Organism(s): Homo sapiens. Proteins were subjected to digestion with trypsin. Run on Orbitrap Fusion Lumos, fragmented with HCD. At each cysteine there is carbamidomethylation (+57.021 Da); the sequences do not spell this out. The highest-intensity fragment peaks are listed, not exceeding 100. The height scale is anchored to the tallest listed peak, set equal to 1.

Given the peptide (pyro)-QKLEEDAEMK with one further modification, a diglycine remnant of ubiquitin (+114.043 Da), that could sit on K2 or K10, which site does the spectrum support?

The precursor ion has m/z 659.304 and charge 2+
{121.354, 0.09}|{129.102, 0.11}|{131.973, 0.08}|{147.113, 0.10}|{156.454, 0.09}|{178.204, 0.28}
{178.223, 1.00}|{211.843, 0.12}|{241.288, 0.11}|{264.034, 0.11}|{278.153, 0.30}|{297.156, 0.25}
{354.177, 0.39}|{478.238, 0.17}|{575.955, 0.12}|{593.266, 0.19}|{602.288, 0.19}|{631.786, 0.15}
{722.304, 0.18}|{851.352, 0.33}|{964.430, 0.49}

A modification at K2 accounts for b2 at 354.177, y7 at 851.352 and y8 at 964.430, whereas one at K10 does not. site: K2 | peptide: (pyro)-QK(gg)LEEDAEMK.

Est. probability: 0.99
Assigned peaks:
y1-H2O 129.102
y1 147.113
y2 278.153
b2 354.177
y4 478.238
y5 593.266
y6 722.304
y7 851.352
y8 964.430